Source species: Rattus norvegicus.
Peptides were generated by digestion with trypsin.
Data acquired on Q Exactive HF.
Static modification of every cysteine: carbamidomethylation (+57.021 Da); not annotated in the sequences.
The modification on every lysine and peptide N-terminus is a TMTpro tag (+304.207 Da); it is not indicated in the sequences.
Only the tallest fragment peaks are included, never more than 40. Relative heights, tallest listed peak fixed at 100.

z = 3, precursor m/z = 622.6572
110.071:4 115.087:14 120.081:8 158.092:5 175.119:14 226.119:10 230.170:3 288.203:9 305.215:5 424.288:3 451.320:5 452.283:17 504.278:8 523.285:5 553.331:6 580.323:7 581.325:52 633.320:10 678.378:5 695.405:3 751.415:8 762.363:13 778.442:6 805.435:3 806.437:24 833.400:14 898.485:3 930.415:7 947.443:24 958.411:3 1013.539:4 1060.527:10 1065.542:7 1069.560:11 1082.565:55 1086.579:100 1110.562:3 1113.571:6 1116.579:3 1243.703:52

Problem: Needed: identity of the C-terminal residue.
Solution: R, arginine.

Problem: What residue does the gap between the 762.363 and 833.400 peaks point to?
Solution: The two peaks differ by 71.037; this matches alanine (A), residue mass 71.037.

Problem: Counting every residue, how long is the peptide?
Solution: It has 13 residues.

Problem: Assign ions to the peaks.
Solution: 120.081 = Imm-F; 158.092 = y(1)-17; 175.119 = y(1); 226.119 = int PQ; 288.203 = y(2); 305.215 = intact tag; 424.288 = a(1); 452.283 = b(1); 504.278 = y(4); 553.331 = a(2); 581.325 = b(2); 633.320 = y(5); 678.378 = b(3); 762.363 = y(6); 778.442 = a(4); 806.437 = b(4); 833.400 = y(7); 930.415 = y(8)-17; 947.443 = y(8); 1060.527 = y(9)

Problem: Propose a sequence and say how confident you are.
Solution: {"FEPQINAEESEIR": 0.99}

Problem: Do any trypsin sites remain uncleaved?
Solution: Missed cleavages: none.

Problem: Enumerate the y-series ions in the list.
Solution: y1, y2, y4, y5, y6, y7, y8 and y9.

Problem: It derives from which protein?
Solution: Glycerol kinase (Gk, Q63060), residues 493 to 505.